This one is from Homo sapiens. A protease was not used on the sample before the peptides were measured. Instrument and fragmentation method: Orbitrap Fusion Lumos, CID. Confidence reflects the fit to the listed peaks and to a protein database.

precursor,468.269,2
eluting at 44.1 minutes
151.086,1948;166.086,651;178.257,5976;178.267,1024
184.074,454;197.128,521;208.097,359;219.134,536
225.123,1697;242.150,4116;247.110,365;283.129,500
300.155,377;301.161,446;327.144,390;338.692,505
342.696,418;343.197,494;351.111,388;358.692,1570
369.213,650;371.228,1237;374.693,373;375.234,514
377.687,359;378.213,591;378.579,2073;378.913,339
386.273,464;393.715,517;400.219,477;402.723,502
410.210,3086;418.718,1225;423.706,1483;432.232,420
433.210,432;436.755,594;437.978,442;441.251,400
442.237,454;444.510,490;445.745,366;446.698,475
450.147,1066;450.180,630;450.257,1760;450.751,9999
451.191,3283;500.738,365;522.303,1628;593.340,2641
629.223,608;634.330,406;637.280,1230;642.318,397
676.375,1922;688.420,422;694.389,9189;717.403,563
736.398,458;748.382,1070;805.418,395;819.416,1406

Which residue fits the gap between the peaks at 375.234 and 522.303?
Between the peaks lies a gap of 147.069, matching phenylalanine (F), for which the residue mass is 147.068.

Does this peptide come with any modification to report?
No, nothing to report.

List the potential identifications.
LQTAFRTV
Est. probability: 85%
Next best: LQTFARTV, 15%
The evidence is split between these peptides.

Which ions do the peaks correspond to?
* 219.134 = y2
* 375.234 = y3
* 522.303 = y4
* 593.340 = y5
* 694.389 = y6
* 242.150 = b2
* 343.197 = b3
* 717.403 = b6
* 676.375 = y6-H2O
* 338.692 = y6-H2O 2+
* 805.418 = y7-NH3
* 402.723 = y7-H2O 2+
* 225.123 = b2-NH3

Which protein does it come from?
Kelch repeat and BTB domain-containing protein 2 (KBTBD2, Q8IY47), residues 340 to 347.

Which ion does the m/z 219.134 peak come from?
The ion at m/z 219.134 is y2, corresponding to the last 2 residues (TV), charge 1+.

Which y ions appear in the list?
y2, y3, y4, y5 and y6.

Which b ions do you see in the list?
b2, b3 and b6.